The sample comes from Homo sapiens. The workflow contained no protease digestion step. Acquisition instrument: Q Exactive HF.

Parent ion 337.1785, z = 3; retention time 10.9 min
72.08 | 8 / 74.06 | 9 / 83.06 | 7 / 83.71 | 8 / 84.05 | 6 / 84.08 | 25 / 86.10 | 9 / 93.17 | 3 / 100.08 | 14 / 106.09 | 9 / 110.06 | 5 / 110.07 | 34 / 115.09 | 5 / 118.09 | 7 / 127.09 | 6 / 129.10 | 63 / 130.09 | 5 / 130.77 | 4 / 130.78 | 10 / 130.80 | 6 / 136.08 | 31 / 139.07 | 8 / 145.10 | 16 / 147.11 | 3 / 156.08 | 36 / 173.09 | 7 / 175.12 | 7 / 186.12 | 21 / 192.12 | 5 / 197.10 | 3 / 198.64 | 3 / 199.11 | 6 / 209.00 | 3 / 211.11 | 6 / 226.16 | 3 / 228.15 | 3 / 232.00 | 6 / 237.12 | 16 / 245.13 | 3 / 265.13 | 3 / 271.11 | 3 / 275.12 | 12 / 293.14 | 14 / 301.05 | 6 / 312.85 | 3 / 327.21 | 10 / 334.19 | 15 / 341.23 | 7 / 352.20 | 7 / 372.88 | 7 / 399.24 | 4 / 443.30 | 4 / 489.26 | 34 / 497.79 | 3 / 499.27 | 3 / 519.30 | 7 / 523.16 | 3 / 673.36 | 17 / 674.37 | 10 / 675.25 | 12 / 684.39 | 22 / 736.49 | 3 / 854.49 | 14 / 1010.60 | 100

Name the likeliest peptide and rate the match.
  ATYGKPVHH, probability 99%

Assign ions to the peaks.
- Imm-V, 72.08
- Imm-T, 74.06
- Imm-K-NH3, 84.08
- Imm-H, 110.07
- Imm-Y, 136.08
- a2, 145.10
- y1, 156.08
- b2, 173.09
- y4++, 245.13
- y2-H2O, 275.12
- y2, 293.14
- internal PVH, 334.19
- y4, 489.26
- y6, 674.37

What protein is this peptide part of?
Large ribosomal subunit protein eL15 (RPL15, P61313), residues 79 to 87.